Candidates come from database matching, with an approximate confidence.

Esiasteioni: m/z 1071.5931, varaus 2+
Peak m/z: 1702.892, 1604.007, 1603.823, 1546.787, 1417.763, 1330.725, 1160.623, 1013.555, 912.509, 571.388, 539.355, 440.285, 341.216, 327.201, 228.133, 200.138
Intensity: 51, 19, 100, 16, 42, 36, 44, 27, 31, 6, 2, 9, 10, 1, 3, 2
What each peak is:
| m/z | ion |
|---|---|
| 200.138 | a2 |
| 228.133 | b2 |
| 341.216 | b3 |
| 440.285 | b4 |
| 539.355 | b5 |
| 571.388 | y5 |
| 912.509 | y8 |
| 1013.555 | y9 |
| 1160.623 | y10 |
| 1330.725 | y12 |
| 1417.763 | y13 |
| 1603.823 | y15 |
| 1702.892 | y16 |
Possible sequences:
1) NIIVVGESGLFTPEDIALVR (very strong, 99%)
PTMs: none
Theoretical neutral mass: 2141.1732 Da
Precursor mass error: -0.7 ppm
Explained intensity: 91%
Cleavages seen: 10 of 19
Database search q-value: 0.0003

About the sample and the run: The biological source of the sample is Physcomitrium patens. Proteins were subjected to digestion with trypsin. The measurements were made on LTQ Orbitrap Velos.